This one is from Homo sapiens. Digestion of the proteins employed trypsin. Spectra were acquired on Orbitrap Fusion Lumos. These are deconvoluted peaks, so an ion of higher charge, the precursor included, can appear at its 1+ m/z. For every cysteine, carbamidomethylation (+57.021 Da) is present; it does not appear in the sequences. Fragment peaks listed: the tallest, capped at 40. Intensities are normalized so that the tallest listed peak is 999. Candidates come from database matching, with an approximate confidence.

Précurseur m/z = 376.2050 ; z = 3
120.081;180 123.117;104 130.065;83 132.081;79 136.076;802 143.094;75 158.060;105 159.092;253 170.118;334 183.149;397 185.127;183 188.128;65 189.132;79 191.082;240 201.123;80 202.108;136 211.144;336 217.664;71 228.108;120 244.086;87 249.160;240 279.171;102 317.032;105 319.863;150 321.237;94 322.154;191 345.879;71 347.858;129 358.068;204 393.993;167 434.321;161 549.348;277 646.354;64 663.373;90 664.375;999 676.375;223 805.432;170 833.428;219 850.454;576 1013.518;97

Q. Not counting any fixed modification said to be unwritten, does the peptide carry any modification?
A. Yes. Modification list: a heavy SILAC label on K7 and a heavy SILAC label on R8.

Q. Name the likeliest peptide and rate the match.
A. LYWDDLK(+8)R(+10)
ID confidence: 0.99

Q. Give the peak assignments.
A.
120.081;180 [unassigned] 123.117;104 [unassigned] 130.065;83 [unassigned] 132.081;79 [unassigned] 136.076;802 [Y immonium] 143.094;75 [unassigned] 158.060;105 [unassigned] 159.092;253 [W immonium] 170.118;334 [unassigned] 183.149;397 [unassigned] 185.127;183 [y1] 188.128;65 [unassigned] 189.132;79 [unassigned] 191.082;240 [unassigned] 201.123;80 [unassigned] 202.108;136 [unassigned] 211.144;336 [unassigned] 217.664;71 [y3++] 228.108;120 [unassigned] 244.086;87 [unassigned] 249.160;240 [a2] 279.171;102 [unassigned] 317.032;105 [unassigned] 319.863;150 [unassigned] 321.237;94 [y2] 322.154;191 [unassigned] 345.879;71 [unassigned] 347.858;129 [unassigned] 358.068;204 [unassigned] 393.993;167 [unassigned] 434.321;161 [y3] 549.348;277 [y4] 646.354;64 [unassigned] 663.373;90 [unassigned] 664.375;999 [y5] 676.375;223 [unassigned] 805.432;170 [unassigned] 833.428;219 [y6-NH3] 850.454;576 [y6] 1013.518;97 [y7]

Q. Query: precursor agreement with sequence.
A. -0.5 ppm, based on a calculated m/z of 376.2052.